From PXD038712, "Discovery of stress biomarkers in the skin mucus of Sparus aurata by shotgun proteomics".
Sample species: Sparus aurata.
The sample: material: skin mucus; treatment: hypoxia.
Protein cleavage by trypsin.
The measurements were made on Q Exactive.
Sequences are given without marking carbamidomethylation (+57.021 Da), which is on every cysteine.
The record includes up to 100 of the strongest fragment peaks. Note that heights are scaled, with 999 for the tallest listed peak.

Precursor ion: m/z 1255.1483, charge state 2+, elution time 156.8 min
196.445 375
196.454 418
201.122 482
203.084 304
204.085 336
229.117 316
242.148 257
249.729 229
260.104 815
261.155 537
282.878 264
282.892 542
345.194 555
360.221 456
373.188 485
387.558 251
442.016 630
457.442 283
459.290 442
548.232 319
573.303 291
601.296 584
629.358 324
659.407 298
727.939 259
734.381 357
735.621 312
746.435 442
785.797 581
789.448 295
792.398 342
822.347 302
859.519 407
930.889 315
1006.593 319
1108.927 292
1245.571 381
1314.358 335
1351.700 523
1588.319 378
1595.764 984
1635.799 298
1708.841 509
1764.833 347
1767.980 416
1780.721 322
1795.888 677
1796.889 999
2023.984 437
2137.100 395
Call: MAGLLDLSIDESEEFLSSLVVNK (high, 90%)
Modifications: none; Calculated monoisotopic mass: 2508.2669 Da; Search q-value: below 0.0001; Protein: 26S proteasome non-ATPase regulatory subunit 12 (PSMD12, A0A2R2YUM9); Location: 378-400; Species: Sparus aurata; Neutral mass: 2508.282 Da; Residues the ladder does not order: M1-A2, D10-E11, S12-E14, S18-L19, N22-K23
Fragment assignments: 261.155 is y2 | 360.221 is y3 | 459.290 is y4 | 659.407 is y6 | 746.435 is y7 | 859.519 is y8 | 1006.593 is y9 | 1351.700 is y12 | 1595.764 is y14 | 1708.841 is y15 | 1795.888 is y16 | 2023.984 is y18 | 2137.100 is y19 | 203.084 is b2 | 260.104 is b3 | 373.188 is b4 | 601.296 is b6 | 345.194 is a4 | 573.303 is a6 | 201.122 is internal LS | 229.117 is internal LD | 242.148 is internal AGL | 1796.889 is y16 isotope